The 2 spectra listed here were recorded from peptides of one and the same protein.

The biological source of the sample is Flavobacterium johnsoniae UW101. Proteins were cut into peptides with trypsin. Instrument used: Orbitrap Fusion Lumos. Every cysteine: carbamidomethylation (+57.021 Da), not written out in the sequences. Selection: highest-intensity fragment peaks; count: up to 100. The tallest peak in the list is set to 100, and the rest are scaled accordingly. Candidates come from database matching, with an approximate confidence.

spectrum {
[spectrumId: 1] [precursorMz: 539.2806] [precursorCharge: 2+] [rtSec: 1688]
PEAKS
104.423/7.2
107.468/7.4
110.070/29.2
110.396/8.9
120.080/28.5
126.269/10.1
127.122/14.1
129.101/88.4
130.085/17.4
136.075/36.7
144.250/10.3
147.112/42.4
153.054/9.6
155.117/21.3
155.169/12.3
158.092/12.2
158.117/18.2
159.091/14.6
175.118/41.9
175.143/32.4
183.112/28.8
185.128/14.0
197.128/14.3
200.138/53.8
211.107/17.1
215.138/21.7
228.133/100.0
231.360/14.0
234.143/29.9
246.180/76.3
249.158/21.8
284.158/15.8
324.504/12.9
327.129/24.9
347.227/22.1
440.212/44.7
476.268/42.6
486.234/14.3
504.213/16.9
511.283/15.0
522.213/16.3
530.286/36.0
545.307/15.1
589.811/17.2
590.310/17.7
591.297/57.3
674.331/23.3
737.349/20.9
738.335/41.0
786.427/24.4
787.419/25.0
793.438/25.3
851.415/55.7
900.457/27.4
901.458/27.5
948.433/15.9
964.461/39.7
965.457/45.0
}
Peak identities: 228.13: b2; 129.10: y1-H2O; 200.14: a2; 965.46: y8 iso1; 476.27: y4; 147.11: y1; 964.46: y8; 234.14: y2; 786.43: y7-CH4SO; 347.23: y3; 737.35: y6; 590.31: y5; 130.09: y1-NH3; 211.11: b2-NH3
Candidates:
1) INLM(+15.99)NELSK - very strong

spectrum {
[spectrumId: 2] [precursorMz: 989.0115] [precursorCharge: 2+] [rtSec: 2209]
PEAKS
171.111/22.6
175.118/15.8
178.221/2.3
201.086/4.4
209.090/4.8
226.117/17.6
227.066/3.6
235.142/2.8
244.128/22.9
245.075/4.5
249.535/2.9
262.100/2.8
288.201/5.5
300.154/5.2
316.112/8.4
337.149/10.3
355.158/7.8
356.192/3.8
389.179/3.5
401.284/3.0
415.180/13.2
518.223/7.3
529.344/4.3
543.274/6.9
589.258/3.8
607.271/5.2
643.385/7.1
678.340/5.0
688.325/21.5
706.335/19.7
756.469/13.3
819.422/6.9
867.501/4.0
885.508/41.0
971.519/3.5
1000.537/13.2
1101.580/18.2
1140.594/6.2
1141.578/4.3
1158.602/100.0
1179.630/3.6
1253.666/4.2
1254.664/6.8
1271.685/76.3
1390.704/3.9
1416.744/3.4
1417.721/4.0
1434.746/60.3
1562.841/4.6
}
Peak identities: 1158.60: y10; 1271.69: y11; 1434.75: y12; 885.51: y7; 244.13: internal DK; 171.11: b2; 688.33: b6-H2O; 706.34: b6; 1101.58: y9; 175.12: y1; 756.47: y6; 415.18: b4; 1000.54: y8; 316.11: internal AED; 643.39: y5; 543.27: b5; 819.42: b7; 1254.66: y11-NH3; 1140.59: y10-H2O; 288.20: y2; 300.15: b3; 678.34: a6; 1562.84: y13; 245.08: internal ED; 201.09: internal AE; 1141.58: y10-NH3; 529.34: y4; 1253.67: y11-H2O; 867.50: y7-H2O; 1417.72: y12-NH3; 356.19: internal LNQ; 227.07: internal ED-H2O; 1416.74: y12-H2O; 401.28: y3
Candidates:
1) VAEDKYLGTDELNQILR - very strong

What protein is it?
Signal recognition particle receptor FtsY (ftsY, A5F9Y8).

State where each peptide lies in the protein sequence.
VAEDKYLGTDELNQILR (74-90), INLMNELSK (214-222).

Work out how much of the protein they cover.
26 of 317 residues (8%).